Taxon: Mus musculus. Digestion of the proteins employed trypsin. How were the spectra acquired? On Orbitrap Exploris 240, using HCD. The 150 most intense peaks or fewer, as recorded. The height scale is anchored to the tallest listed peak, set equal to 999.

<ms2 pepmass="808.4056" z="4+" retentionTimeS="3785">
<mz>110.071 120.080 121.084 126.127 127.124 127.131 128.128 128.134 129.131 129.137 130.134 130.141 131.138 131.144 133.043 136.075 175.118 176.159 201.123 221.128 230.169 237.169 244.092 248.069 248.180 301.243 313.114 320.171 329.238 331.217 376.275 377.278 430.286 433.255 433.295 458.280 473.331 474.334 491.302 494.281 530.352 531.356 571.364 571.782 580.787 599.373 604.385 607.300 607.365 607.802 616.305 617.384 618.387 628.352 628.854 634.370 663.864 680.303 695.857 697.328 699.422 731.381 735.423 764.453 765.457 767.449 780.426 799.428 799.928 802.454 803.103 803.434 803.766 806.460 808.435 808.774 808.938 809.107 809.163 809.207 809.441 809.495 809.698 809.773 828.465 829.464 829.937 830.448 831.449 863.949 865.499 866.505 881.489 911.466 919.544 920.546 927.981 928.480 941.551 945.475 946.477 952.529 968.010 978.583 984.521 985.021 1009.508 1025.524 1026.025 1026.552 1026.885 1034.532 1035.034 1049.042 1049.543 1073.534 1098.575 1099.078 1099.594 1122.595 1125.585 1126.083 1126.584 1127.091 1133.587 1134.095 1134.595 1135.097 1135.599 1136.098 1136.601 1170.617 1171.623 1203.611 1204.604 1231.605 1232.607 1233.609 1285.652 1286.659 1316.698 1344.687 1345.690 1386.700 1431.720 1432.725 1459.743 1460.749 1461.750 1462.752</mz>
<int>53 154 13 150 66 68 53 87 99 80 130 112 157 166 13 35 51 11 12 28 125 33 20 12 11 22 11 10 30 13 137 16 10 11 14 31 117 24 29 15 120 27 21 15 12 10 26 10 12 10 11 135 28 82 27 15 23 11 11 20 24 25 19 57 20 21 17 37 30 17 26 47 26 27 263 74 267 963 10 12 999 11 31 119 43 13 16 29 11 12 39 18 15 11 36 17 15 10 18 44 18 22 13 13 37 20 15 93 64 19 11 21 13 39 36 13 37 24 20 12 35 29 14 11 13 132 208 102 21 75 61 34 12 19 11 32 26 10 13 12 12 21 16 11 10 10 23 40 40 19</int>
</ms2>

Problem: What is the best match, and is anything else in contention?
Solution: YRLPSNVDQSALSC[Carbamidomethyl]SLSADGMLTFSGPK[TMT6plex], probability 0.99

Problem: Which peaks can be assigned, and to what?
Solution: imm. F at 120.08, imm. F 13C at 121.08, reporter ion at 126.13, reporter ion at 127.12, reporter ion at 127.13, reporter ion at 128.13, reporter ion at 128.13, reporter ion at 129.13, reporter ion at 129.14, reporter ion at 130.13, reporter ion at 130.14, reporter ion at 131.14, reporter ion at 131.14, imm. C(cam) at 133.04, imm. Y at 136.08, intact tag at 230.17, y2(2+) at 237.17, internal ADG at 244.09, b2 at 320.17, y1 at 376.28, y1 13C at 377.28, b3 at 433.26, y2 at 473.33, y2 13C at 474.33, y3 at 530.35, y3 13C at 531.36, b10-18(2+) at 571.78, b10(2+) at 580.79, y4-18 at 599.37, b11-18(2+) at 607.30, b11-18(2+) 13C at 607.80, b11(2+) at 616.31, y4 at 617.38, y4 13C at 618.39, b6 at 731.38, y5 at 764.45, y5 13C at 765.46, a7 at 802.45, b7 at 830.45, b7 13C at 831.45, y6 at 865.50, y6 13C at 866.51, b8 at 945.48, b8 13C at 946.48, y7 at 978.58, b9 at 1073.53, a11 at 1203.61, a11 13C at 1204.60, b11 at 1231.61, b11 13C at 1232.61, b11 13C2 at 1233.61, a12 at 1316.70, b12 at 1344.69, b12 13C at 1345.69, b13 at 1431.72, b13 13C at 1432.73

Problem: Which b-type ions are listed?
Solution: b2, b3, b6, b7, b8, b9, b10, b11, b12 and b13.